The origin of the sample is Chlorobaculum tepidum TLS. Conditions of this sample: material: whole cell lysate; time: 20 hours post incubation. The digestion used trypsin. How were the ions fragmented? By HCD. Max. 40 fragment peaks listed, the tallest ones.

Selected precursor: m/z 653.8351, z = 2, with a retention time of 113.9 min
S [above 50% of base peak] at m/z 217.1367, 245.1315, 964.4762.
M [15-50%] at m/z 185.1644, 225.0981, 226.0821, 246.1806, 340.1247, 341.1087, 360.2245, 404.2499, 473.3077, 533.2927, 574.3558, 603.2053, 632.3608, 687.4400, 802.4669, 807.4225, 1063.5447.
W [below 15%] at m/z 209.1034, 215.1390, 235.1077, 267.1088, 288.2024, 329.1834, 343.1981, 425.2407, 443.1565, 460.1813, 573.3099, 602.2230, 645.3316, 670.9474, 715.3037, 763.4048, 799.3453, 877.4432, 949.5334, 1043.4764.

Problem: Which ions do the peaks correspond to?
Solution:
- 246.1806: y2 +VK
- 360.2245: y3 +N
- 473.3077: y4 +I
- 574.3558: y5 +T
- 687.4400: y6 +I
- 802.4669: y7 +D
- 949.5334: y8 +F
- 343.1981: y3-17
- 225.0981: b2-18
- 226.0821: b2-17
- 340.1247: b3-18
- 341.1087: b3-17
- 602.2230: b5-18
- 603.2053: b5-17
- 715.3037: b6-18
- 1043.4764: b9-18
- 329.1834: internal-TIN

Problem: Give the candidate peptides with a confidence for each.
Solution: QNDFDITINVK
Confidence in the match: very strong, 99%
Further peaks fit a co-eluting peptide: MLVSNMVEGVTK, charge 2, m/z 654.34; its peaks: b2 245.1315, y4 404.2499, y5 533.2927, y6 632.3608, y7 763.4048, y8 877.4432, y9 964.4762, y10 1063.5447